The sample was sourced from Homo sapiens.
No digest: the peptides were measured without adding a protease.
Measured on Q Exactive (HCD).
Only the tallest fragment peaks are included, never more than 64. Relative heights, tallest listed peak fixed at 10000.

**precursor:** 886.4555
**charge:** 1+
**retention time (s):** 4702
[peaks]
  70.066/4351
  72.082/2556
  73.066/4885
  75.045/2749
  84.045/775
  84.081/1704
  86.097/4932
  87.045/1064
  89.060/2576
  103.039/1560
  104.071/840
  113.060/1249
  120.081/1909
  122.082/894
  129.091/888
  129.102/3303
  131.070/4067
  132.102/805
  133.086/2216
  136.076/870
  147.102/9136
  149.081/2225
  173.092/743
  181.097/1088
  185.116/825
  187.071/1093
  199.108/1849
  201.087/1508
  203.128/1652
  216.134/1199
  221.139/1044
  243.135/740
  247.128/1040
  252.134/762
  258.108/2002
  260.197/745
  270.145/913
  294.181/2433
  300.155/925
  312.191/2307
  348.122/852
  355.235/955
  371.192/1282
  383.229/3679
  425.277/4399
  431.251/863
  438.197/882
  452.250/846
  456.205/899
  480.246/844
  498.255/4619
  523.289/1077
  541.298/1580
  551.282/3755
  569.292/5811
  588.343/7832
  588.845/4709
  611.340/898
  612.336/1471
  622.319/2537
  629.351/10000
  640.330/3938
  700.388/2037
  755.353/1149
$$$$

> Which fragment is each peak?
629.351 -> y6, 569.292 -> b6, 86.097 -> imm(L/I), 498.255 -> internal PTLAD, 70.066 -> imm(P), 640.330 -> b7, 551.282 -> b6-H2O, 383.229 -> internal APTL, 622.319 -> b7-H2O, 294.181 -> internal PTL-H2O, 312.191 -> internal PTL, 700.388 -> y7, 258.108 -> b3, 541.298 -> a6, 612.336 -> a7, 755.353 -> b8, 187.071 -> b2, 247.128 -> y2, 300.155 -> y3-H2O, 270.145 -> internal APT, 456.205 -> b5, 611.340 -> y6-H2O, 438.197 -> b5-H2O, 431.251 -> y4, 132.102 -> y1, 84.045 -> imm(E-H2O), 252.134 -> internal APT-H2O

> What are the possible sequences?
GEAPTLADL [99%]

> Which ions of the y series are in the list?
y1, y2, y4, y6 and y7.